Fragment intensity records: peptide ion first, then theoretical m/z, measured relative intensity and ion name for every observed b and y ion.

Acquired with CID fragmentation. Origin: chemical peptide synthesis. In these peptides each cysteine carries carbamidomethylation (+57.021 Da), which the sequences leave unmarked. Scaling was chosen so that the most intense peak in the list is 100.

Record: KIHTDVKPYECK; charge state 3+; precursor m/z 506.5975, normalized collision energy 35
242.186	2	b2
307.143	15	y2
348.655	22	y5++
379.245	4	b3
411.745	17	b7++
412.702	9	y6++
436.186	1	y3
462.236	76	y7++
480.293	2	b4
570.274	5	y9++
595.320	69	b5
599.249	4	y4
606.325	11	b10++
638.803	18	y10++
686.340	8	b11++
694.388	15	b6
695.345	25	y11++
696.302	100	y5
822.483	7	b7
824.397	1	y6

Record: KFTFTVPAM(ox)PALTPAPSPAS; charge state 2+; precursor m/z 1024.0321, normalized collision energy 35
458.225	17	y5
524.287	3	b4
529.262	1	y6
625.334	3	b5
626.314	32	y7
724.403	84	b6
727.362	24	y8
821.456	2	b7
840.446	4	y9
887.466	3	b17++
892.493	5	b8
971.511	14	b19++
1008.536	35	y11
1039.528	20	b9
1155.571	4	y12
1207.618	3	b11
1226.609	2	y13
1320.702	21	b12
1323.661	100	y14
1421.750	30	b13
1422.730	32	y15
1523.777	1	y16
1589.840	19	b15
1773.924	4	b17

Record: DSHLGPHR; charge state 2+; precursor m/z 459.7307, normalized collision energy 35
175.119	16	y1
227.108	1	b4++
290.172	1	y5++
304.145	8	b6++
312.178	5	y2
340.125	40	b3
358.701	100	y6++
372.675	2	b7++
402.217	89	y7++
409.231	23	y3
453.209	37	b4
466.252	80	y4
510.231	16	b5
579.336	55	y5
607.283	1	b6
716.395	3	y6
744.342	12	b7

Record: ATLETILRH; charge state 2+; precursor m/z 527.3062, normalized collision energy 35
156.077	19	y1
173.092	3	b2
286.176	1	b3
312.178	27	y2
320.200	2	y5++
384.722	6	y6++
415.219	10	b4
425.262	46	y3
441.264	68	y7++
449.771	5	b8++
491.788	19	y8++
516.266	8	b5
538.346	26	y4
629.350	5	b6
639.394	67	y5
742.435	2	b7
768.436	41	y6
881.520	17	y7
898.536	100	b8

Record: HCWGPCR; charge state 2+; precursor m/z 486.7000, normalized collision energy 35
175.119	3	y1
298.097	51	b2
319.629	3	b5++
338.155	1	y5++
418.171	17	y6++
432.202	11	y3
489.224	4	y4
541.198	3	b4
675.303	100	y5
798.281	5	b6
835.334	52	y6